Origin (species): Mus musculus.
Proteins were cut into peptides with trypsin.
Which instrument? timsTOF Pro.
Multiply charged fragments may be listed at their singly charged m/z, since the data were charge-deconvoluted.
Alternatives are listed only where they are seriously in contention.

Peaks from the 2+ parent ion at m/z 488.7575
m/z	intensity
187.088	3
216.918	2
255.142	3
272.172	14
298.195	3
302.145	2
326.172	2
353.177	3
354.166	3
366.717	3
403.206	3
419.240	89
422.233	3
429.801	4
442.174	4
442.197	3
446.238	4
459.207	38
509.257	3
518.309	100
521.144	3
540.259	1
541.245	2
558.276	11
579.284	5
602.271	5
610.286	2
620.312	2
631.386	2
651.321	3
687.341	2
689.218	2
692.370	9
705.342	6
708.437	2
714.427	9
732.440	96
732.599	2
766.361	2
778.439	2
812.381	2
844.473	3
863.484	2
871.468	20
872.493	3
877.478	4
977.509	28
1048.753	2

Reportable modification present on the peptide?
Yes, the peptide bears hydroxyisobutyrylation on K3.

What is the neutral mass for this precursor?
975.500 Da = 2 × (m/z − 1.00728).

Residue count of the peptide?
It contains 7 residues.

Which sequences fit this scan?
DEK[hydroxyisobutyryl]VFPR
Probability correct: 90%

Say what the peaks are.
255.142: y2-NH3+
272.172: y2+
353.177: b5++
419.240: y3+
422.233: y6-H2O++
459.207: b3+
518.309: y4+
540.259: b4-H2O+
541.245: b4-NH3+
558.276: b4+
687.341: b5-H2O+
705.342: b5+
732.440: y5+

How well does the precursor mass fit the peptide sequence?
The m/z should be 488.7585 in theory, so the error is -2.1 ppm.

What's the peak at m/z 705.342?
m/z 705.342: b5+, the first 5 residues (DEKVF), charge 1+.

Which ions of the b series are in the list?
b3, b4 and b5.